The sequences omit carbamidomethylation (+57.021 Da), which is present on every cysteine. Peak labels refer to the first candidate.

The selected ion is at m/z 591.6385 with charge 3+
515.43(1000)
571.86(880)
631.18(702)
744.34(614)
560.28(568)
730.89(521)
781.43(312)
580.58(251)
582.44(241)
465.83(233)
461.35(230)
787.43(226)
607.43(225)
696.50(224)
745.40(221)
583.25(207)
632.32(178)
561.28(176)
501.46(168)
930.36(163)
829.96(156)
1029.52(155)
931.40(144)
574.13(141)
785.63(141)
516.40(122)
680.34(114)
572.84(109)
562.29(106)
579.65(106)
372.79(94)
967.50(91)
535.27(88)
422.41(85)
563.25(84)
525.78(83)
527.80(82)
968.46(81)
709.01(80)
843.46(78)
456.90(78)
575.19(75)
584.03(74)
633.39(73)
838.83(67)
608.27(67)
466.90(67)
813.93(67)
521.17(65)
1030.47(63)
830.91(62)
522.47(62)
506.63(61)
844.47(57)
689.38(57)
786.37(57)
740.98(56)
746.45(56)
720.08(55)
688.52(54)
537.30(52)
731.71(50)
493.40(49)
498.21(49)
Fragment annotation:
m/z 560.28: y5
m/z 631.18: y6 +A
m/z 744.34: y7 +I
m/z 372.79: y7 2+
m/z 843.46: y8 +V
m/z 422.41: y8 2+
m/z 930.36: b9
m/z 465.83: b9 2+
m/z 1029.52: b10 +V
m/z 515.43: b10 2+
m/z 571.86: b11 2+ +I
m/z 607.43: b12 2+ +A
m/z 720.08: b14 2+ +PQ
m/z 785.63: b15 2+ +M
m/z 813.93: b16 2+ +G
m/z 561.28: y5 isotope
m/z 632.32: y6 isotope
m/z 745.40: y7 isotope
m/z 1030.47: b10 isotope
Best candidate: TVHDSGVYAVIAPQMGK (0.99)
Calculated mass: 1771.8927 Da
Precursor error: +0.5 ppm
Bond coverage: 7 of 16
Organism: Ceratopteris richardii
Neutral mass: 1771.894 Da
Order taken from the database: T1-A9, P13-Q14

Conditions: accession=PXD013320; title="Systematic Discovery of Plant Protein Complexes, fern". Species of origin: Ceratopteris richardii. Recorded for this sample: run type: fraction series; material: frond extract; extract: native extract, size exclusion chromatography. Proteins were subjected to digestion with trypsin. What were the spectra measured on? Orbitrap Fusion. The fragment scans are low resolution (about ±0.5 m/z).